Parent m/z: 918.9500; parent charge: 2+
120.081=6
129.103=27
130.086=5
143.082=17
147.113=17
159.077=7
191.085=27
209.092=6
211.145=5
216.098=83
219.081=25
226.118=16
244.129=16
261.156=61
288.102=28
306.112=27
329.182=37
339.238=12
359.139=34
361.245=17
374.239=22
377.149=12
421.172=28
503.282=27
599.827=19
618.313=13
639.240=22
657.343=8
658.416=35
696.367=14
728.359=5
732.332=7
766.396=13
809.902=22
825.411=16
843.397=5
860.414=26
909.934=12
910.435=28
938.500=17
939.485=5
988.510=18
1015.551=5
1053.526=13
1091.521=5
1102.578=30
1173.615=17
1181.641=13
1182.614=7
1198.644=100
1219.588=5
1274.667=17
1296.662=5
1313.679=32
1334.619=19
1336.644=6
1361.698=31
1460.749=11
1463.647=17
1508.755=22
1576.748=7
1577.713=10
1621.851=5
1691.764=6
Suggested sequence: SMSAFDPLKNQDEINK - very strong, 99%
Elemental formula: C78H125N21O28S
Calculated monoisotopic mass: 1835.8724 Da
Bond coverage: 13 of 15
Protein match: Protein TFG (TFG, Q92734)
Neutral mass: 1835.885 Da
Explained peaks:
120.081=6 <imm(F)>
129.103=27 <y1-H2O>
130.086=5 <y1-NH3>
143.082=17 <?>
147.113=17 <y1>
159.077=7 <internal-SA>
191.085=27 <a2>
209.092=6 <?>
211.145=5 <internal-PL>
216.098=83 <?>
219.081=25 <b2>
226.118=16 <?>
244.129=16 <y2-NH3>
261.156=61 <y2>
288.102=28 <b3-H2O>
306.112=27 <b3>
329.182=37 <?>
339.238=12 <internal-PLK>
359.139=34 <b4-H2O>
361.245=17 <?>
374.239=22 <y3>
377.149=12 <b4>
421.172=28 <internal-SAFD>
503.282=27 <y4>
599.827=19 <y10 2+>
618.313=13 <y5>
639.240=22 <b6>
657.343=8 <y11 2+>
658.416=35 <?>
696.367=14 <internal-PLKNQD>
728.359=5 <y6-H2O>
732.332=7 <b13 2+>
766.396=13 <y13 2+>
809.902=22 <y14 2+>
825.411=16 <?>
843.397=5 <y7-NH3>
860.414=26 <y7>
909.934=12 <p-H2O 2+>
910.435=28 <p-NH3 2+>
938.500=17 <?>
939.485=5 <?>
988.510=18 <y8>
1015.551=5 <?>
1053.526=13 <?>
1091.521=5 <b10>
1102.578=30 <?>
1173.615=17 <?>
1181.641=13 <?>
1182.614=7 <?>
1198.644=100 <y10>
1219.588=5 <b11>
1274.667=17 <?>
1296.662=5 <y11-NH3>
1313.679=32 <y11>
1334.619=19 <b12>
1336.644=6 <?>
1361.698=31 <?>
1460.749=11 <y12>
1463.647=17 <b13>
1508.755=22 <?>
1576.748=7 <b14>
1577.713=10 <?>
1621.851=5 <?>
1691.764=6 <?>

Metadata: Organism of origin: Homo sapiens. Fragmentation used: HCD.